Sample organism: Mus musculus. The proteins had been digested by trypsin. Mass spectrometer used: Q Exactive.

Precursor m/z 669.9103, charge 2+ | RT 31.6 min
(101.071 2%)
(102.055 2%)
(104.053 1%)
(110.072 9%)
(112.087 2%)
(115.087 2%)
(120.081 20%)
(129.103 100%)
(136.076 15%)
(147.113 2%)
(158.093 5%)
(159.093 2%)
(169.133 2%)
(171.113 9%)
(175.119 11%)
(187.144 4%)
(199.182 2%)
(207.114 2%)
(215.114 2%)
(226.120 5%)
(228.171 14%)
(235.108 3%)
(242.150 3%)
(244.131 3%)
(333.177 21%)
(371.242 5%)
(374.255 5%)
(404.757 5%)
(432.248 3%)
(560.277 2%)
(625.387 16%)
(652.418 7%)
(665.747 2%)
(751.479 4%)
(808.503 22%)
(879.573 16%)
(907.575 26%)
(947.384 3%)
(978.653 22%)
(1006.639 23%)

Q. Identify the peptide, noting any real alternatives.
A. TLRPALVGVVKDA [secure]

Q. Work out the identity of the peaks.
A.
- imm(R-NH3), 112.087
- a2+, 187.144
- y3+, 333.177
- b3+, 371.242
- b8++, 404.757
- y4+, 432.248
- b12++, 625.387
- b6+, 652.418
- b7+, 751.479
- b8+, 808.503
- b9+, 907.575
- a10+, 978.653
- b10+, 1006.639

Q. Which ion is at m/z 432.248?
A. m/z 432.248 represents y4+, namely the last 4 residues (VKDA), charge 1+.

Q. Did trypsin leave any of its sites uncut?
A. n = 1; after K11.